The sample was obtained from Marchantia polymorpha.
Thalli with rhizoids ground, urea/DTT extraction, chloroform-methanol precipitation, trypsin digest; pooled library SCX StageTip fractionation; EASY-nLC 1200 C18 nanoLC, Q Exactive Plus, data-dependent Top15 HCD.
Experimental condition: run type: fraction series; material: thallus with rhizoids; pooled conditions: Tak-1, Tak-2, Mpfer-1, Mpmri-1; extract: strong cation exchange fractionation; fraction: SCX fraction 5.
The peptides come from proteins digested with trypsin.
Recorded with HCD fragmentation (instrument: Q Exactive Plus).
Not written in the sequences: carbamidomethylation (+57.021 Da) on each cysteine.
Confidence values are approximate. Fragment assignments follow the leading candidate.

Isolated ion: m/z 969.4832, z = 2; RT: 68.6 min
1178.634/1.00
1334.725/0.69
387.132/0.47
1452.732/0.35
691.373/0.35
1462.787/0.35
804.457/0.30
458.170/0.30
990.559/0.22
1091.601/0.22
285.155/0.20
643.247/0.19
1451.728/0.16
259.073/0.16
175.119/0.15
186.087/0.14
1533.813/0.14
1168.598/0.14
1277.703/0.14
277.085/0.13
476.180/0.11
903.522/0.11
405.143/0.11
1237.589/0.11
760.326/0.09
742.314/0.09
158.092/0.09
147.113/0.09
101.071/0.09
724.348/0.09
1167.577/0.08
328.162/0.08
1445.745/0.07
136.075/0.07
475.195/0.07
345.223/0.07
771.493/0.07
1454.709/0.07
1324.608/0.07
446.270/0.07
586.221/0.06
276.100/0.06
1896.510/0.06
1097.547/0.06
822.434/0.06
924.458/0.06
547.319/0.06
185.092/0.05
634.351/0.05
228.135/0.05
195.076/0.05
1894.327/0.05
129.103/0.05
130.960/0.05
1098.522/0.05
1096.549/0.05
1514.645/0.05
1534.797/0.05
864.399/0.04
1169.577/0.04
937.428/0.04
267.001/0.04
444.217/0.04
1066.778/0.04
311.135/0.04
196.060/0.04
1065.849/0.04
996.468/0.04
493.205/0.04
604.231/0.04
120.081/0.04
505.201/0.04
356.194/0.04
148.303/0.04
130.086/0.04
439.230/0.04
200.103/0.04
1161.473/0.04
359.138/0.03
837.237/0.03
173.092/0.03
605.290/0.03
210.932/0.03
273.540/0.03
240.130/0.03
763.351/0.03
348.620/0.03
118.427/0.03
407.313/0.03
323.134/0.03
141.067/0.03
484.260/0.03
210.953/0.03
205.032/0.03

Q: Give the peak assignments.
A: 175.12 is y1 +R | 345.22 is y3 +GI | 446.27 is y4 +T | 547.32 is y5 +T | 634.35 is y6 +S | 691.37 is y7 +G | 804.46 is y8 +L | 903.52 is y9 +V | 990.56 is y10 +S | 1091.60 is y11 +T | 1178.63 is y12 +S | 1277.70 is y13 +V | 1334.73 is y14 +G | 1462.79 is y15 +Q | 1533.81 is y16 +A | 277.09 is b2 +EM[Oxidation] | 405.14 is b3 +Q | 476.18 is b4 +A | 760.33 is b7 +QGV | 158.09 is y1-NH3 | 1445.75 is y15-NH3 | 822.43 is y17-H2O^2 | 259.07 is b2-H2O | 387.13 is b3-H2O | 458.17 is b4-H2O | 586.22 is b5-H2O | 643.25 is b6-H2O | 742.31 is b7-H2O | 186.09 is internal QG | 200.10 is internal QA | 276.10 is internal M[Oxidation]Q | 285.16 is internal QGV | 328.16 is internal QAQ | 356.19 is internal AQGV | 475.20 is internal M[Oxidation]QAQ | 101.07 is immonium Q

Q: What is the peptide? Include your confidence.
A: EM[Oxidation]QAQGVSTSVLGSTTGIR (confidence 99%)

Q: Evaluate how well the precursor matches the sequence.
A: The calculated m/z comes out at 969.4835, for an error of -0.3 ppm.

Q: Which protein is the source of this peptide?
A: ADP-ribosylation factor (MARPO_0013s0061, A0A2R6XI93), residues 179 to 197.

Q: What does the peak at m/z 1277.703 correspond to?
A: m/z 1277.703 is assigned as y13, that is, the last 13 residues (VSTSVLGSTTGIR), charge 1+.